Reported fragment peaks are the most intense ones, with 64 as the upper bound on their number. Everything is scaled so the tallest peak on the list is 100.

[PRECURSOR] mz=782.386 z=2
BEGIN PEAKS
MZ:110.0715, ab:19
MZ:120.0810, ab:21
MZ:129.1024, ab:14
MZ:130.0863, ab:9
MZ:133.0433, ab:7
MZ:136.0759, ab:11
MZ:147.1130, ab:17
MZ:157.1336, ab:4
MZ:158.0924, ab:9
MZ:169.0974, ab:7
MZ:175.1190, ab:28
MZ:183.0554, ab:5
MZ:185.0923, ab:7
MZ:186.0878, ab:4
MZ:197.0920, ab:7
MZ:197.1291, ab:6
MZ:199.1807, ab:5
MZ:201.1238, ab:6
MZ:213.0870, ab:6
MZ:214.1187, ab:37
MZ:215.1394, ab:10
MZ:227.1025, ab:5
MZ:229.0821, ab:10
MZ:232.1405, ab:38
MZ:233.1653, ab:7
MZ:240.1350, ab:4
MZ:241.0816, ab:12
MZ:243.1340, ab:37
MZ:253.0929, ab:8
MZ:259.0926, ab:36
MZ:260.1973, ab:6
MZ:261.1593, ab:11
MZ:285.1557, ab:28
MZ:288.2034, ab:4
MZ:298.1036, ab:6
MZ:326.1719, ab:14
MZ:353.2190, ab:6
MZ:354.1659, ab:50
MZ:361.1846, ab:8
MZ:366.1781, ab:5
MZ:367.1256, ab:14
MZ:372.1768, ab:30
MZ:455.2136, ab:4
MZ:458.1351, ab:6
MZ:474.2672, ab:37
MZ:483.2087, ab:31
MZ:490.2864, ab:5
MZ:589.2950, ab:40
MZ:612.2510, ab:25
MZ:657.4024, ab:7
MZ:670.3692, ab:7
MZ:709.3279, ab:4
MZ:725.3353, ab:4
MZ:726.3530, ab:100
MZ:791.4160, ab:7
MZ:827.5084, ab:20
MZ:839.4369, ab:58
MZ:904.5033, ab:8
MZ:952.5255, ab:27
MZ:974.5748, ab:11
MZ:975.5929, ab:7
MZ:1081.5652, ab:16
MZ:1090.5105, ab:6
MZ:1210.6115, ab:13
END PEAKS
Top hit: [Gln->pyro-Glu]-QELEELLHDLEGR, probability 99%
Molecular formula: C67H106N18O25 | Share of listed intensity explained: 66% | Cleavages seen: 11 of 12 | Neutral mass: 1562.757 Da
Peak identities:
BEGIN PEAKS
MZ:110.0715, ab:19, label:imm. H
MZ:120.0810, ab:21, label:none
MZ:129.1024, ab:14, label:none
MZ:130.0863, ab:9, label:none
MZ:133.0433, ab:7, label:none
MZ:136.0759, ab:11, label:none
MZ:147.1130, ab:17, label:none
MZ:157.1336, ab:4, label:none
MZ:158.0924, ab:9, label:y1-NH3
MZ:169.0974, ab:7, label:none
MZ:175.1190, ab:28, label:y1
MZ:183.0554, ab:5, label:none
MZ:185.0923, ab:7, label:none
MZ:186.0878, ab:4, label:none
MZ:197.0920, ab:7, label:none
MZ:197.1291, ab:6, label:none
MZ:199.1807, ab:5, label:none
MZ:201.1238, ab:6, label:none
MZ:213.0870, ab:6, label:a2
MZ:214.1187, ab:37, label:none
MZ:215.1394, ab:10, label:int EL-CO
MZ:227.1025, ab:5, label:none
MZ:229.0821, ab:10, label:none
MZ:232.1405, ab:38, label:y2
MZ:233.1653, ab:7, label:none
MZ:240.1350, ab:4, label:none
MZ:241.0816, ab:12, label:b2
MZ:243.1340, ab:37, label:int EL
MZ:253.0929, ab:8, label:int HD
MZ:259.0926, ab:36, label:int EE
MZ:260.1973, ab:6, label:none
MZ:261.1593, ab:11, label:none
MZ:285.1557, ab:28, label:none
MZ:288.2034, ab:4, label:none
MZ:298.1036, ab:6, label:none
MZ:326.1719, ab:14, label:a3
MZ:353.2190, ab:6, label:none
MZ:354.1659, ab:50, label:b3
MZ:361.1846, ab:8, label:y3
MZ:366.1781, ab:5, label:int LHD
MZ:367.1256, ab:14, label:none
MZ:372.1768, ab:30, label:int ELE
MZ:455.2136, ab:4, label:a4
MZ:458.1351, ab:6, label:none
MZ:474.2672, ab:37, label:y4
MZ:483.2087, ab:31, label:b4
MZ:490.2864, ab:5, label:none
MZ:589.2950, ab:40, label:y5
MZ:612.2510, ab:25, label:b5
MZ:657.4024, ab:7, label:none
MZ:670.3692, ab:7, label:none
MZ:709.3279, ab:4, label:y6-NH3
MZ:725.3353, ab:4, label:b6
MZ:726.3530, ab:100, label:y6
MZ:791.4160, ab:7, label:none
MZ:827.5084, ab:20, label:none
MZ:839.4369, ab:58, label:y7
MZ:904.5033, ab:8, label:none
MZ:952.5255, ab:27, label:y8
MZ:974.5748, ab:11, label:none
MZ:975.5929, ab:7, label:none
MZ:1081.5652, ab:16, label:y9
MZ:1090.5105, ab:6, label:b9
MZ:1210.6115, ab:13, label:y10
END PEAKS

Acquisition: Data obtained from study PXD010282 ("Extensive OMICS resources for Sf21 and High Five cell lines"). Organisms in this study: Spodoptera frugiperda and Trichoplusia ni. Experimental condition: strain: Sf21; material: cells; extract: tryptic peptides, high pH reversed-phase prefractionated; method: MaxQuant Andromeda peak list, HCD FTMS. Protease used: trypsin. The peak lists were processed by MaxQuant, which moves fragments of known charge to their 1+ m/z.